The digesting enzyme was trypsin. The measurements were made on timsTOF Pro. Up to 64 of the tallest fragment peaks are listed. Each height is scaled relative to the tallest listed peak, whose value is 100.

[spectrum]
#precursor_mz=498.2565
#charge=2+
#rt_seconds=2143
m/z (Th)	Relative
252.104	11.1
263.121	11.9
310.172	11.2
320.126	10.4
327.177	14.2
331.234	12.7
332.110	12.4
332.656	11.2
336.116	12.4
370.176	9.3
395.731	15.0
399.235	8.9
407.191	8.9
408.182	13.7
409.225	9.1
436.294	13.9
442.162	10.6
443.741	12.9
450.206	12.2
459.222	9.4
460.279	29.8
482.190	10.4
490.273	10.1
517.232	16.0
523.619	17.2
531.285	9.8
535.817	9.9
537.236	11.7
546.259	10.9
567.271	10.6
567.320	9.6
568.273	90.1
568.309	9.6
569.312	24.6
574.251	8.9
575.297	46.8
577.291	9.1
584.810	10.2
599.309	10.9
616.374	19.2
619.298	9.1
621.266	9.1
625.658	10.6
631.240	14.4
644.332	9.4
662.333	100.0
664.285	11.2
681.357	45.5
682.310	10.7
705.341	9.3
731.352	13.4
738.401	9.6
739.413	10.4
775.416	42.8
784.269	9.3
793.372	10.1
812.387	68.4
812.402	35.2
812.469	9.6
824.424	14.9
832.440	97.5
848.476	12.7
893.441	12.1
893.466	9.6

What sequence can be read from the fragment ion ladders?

The 2+ precursor ion, m/z 498.2565, has neutral mass 994.498 Da.

With water plus a proton (19.018) as the starting point, the y ladder from the C-terminus reads:
y? 331.234: +312.216 = tentatively R + R
y? 460.279: +129.045 = E
y? 575.297: +115.018 = D
y? 662.333: +87.036 = S
y? 775.416: +113.083 = L/I
y? 832.440: +57.024 = G
Spacing between the final y ion and MH+: 163.07 = Y

These singly charged ions give only part of the sequence: YGLSDE[312.216 Da]. L = Leu or Ile.

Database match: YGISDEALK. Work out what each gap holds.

312.216: ALK, 312.216 by calculation
Its calculated mass is 994.497 Da, and the precursor gives 994.498.

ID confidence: near certain
Assigned peaks:
y3: 331.234
internal-SDE: 332.110
y4: 460.279
y5: 575.297
y6: 662.333
y7: 775.416
y8: 832.440